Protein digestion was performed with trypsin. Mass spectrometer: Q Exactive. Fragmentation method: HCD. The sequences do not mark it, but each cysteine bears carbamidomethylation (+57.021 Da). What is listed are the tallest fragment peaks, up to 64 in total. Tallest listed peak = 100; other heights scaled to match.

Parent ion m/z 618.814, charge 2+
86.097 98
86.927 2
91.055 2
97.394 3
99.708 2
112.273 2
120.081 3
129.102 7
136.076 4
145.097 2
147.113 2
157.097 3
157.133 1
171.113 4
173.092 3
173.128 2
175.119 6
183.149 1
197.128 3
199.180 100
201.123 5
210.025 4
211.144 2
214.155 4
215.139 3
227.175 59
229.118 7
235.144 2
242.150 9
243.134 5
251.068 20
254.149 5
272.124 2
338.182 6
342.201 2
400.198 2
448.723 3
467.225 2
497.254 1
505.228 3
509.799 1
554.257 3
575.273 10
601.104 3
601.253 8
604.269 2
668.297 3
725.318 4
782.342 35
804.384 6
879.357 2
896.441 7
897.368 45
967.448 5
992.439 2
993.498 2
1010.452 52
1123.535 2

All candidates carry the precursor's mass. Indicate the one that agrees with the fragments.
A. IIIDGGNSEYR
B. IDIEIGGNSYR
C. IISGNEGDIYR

Candidate A. b and y ions matched in the spectrum: 11 for A, 5 for B and 5 for C.

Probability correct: 0.99
Fragment assignments:
- y1, 175.119
- y2, 338.182
- y3, 467.225
- y4, 554.257
- y5, 668.297
- y6, 725.318
- y7, 782.342
- y8, 897.368
- y9, 1010.452
- y10, 1123.535
- b2, 227.175
- y8-H2O, 879.357
- y9-H2O, 992.439
- a2, 199.180
- ID-CO internal, 201.123
- ID internal, 229.118
- IID internal, 342.201
- immonium L/I, 86.097
- immonium Y, 136.076